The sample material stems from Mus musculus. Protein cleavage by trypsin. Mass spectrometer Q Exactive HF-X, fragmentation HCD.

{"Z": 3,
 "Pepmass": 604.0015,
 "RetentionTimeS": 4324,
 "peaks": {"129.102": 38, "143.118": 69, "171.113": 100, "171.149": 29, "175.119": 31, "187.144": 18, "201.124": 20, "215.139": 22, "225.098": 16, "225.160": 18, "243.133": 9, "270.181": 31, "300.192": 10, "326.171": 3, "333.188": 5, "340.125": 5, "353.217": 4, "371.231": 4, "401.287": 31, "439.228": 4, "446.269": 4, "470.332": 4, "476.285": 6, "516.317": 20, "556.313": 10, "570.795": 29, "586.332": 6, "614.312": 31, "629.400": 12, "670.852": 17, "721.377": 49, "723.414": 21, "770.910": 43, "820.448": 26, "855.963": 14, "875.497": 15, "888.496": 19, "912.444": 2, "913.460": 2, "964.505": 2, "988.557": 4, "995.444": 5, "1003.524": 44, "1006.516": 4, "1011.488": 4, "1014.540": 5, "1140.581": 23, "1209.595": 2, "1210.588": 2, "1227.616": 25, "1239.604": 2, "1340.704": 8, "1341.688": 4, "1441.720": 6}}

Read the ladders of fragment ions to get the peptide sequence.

At charge 3+, a precursor m/z of 604.0015 gives a neutral mass of 1808.983 Da.

With water plus a proton (19.018) as the starting point, the y ladder from the C-terminus reads:
y1 175.119: +156.101 = R
y3 401.287: +226.168 = maybe L/I + L/I
y4 516.317: +115.030 = D
y5 629.400: +113.083 = L/I
y7 888.496: +259.096 = possibly C + R, or M + Q
y8 1003.524: +115.028 = D
y9 1140.581: +137.057 = H
y10 1227.616: +87.035 = S
y11 1340.704: +113.088 = L/I
The last y ion falls 469.29 short of MH+, which corresponds to residues left unassigned

b-ion ladder, read starting at the N-terminus, from a single proton (1.007):
b2 171.113: +170.106 = possibly A + V, or G + L/I
b3 270.181: +99.068 = V

Joining the ladders at b 270.181 and y 1340.704: 200.11 = possibly L/I + S, or T + V

Together the steps give {170.106}V{200.11}LSHD{259.096}LD{226.168}R, with each open stretch written as its mass. Any L could be I.

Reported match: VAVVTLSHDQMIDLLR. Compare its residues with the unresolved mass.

The gap of 170.106 is VA, calculated 170.106.
The gap of 200.11 is VT, calculated 200.116.
The gap of 259.096 is QM, calculated 259.099.
The gap of 226.168 is LL, calculated 226.168.
Total: 1808.982 Da calculated, 1808.983 Da from the precursor.

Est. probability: 99%
Peak annotations:
- 175.12: y1
- 401.29: y3
- 516.32: y4
- 629.40: y5
- 888.50: y7
- 1003.52: y8
- 1140.58: y9
- 570.80: y9^2+
- 1227.62: y10
- 614.31: y10^2+
- 1340.70: y11
- 670.85: y11^2+
- 721.38: y12^2+
- 770.91: y13^2+
- 820.45: y14^2+
- 855.96: y15^2+
- 171.11: b2
- 270.18: b3
- 1209.60: y10-H2O
- 1210.59: y10-NH3
- 143.12: a2
- 187.14: internal TL-CO
- 201.12: internal VT
- 215.14: internal TL
- 225.10: internal SH
- 300.19: internal VVT
- 340.13: internal SHD
- 371.23: internal AVVT
- 439.23: internal TLSH